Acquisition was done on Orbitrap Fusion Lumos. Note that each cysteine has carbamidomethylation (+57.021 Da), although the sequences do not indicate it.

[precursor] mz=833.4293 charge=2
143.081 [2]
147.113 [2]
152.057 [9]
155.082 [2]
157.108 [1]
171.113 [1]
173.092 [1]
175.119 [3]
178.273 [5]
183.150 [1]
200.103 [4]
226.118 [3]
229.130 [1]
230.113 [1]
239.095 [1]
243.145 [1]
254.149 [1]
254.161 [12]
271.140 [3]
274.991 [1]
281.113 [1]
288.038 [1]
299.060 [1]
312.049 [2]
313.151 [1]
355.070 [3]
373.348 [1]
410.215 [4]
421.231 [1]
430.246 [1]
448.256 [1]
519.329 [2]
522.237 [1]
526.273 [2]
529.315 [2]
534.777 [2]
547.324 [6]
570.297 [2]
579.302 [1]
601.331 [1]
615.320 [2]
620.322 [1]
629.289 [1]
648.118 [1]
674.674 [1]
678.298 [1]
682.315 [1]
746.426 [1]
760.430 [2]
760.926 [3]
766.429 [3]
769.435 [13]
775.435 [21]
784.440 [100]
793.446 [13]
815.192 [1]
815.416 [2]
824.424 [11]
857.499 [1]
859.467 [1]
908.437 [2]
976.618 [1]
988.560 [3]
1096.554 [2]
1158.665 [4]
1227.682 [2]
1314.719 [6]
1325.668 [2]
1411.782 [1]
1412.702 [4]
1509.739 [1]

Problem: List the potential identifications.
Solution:
1) RPSS(ph)AVSLNMALLAR, probability 95%
2) RPS(ph)SAVSLNMALLAR, probability 5%
Too few site-determining ions to place the modification firmly.

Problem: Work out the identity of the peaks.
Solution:
ion	m/z
y1	175.12
y9	988.56
y11	1158.67
y12	1325.67
y13	1412.70
y14	1509.74
b2	254.16
b6	678.30
y1-H2O	157.11
y2-NH3	229.13
y12-H3PO4	1227.68
y13-H3PO4	1314.72
y14-H3PO4	1411.78
b4-H3PO4	410.22
b11-H3PO4	1096.55
precursor-H3PO4(2+)	784.44
precursor-H2O(2+)	824.42
AV internal	171.11

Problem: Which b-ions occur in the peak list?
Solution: b2 and b6.